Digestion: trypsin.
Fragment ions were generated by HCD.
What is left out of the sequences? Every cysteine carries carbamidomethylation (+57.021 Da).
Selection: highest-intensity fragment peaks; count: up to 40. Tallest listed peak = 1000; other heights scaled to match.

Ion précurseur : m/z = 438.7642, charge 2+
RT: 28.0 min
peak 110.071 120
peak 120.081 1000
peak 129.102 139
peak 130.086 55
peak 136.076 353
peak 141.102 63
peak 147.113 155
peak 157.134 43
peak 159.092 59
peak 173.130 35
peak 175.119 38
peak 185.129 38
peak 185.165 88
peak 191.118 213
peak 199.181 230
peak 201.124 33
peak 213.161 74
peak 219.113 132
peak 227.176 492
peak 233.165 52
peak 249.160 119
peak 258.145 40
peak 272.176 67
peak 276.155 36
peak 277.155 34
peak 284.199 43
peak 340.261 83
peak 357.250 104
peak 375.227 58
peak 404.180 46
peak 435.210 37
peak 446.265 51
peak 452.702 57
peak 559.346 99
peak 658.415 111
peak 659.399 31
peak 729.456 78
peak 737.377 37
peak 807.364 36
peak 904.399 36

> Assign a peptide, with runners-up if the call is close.
FAVLAVEK
Confidence: secure

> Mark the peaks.
120.08	imm. F
129.10	y1-H2O
130.09	y1-NH3
147.11	y1
157.13	LA-CO internal
185.13	LA internal
185.17	VL-CO internal
191.12	a2
213.16	VL internal
219.11	b2
258.15	y2-H2O
276.16	y2
284.20	AVL internal
375.23	y3
446.27	y4
559.35	y5
658.42	y6
729.46	y7

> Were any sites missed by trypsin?
There are none.

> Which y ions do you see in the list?
y1, y2, y3, y4, y5, y6 and y7.

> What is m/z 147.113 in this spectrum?
The identity of the m/z 147.113 peak is y1: the last residue (K), charge 1+.

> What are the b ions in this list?
b2.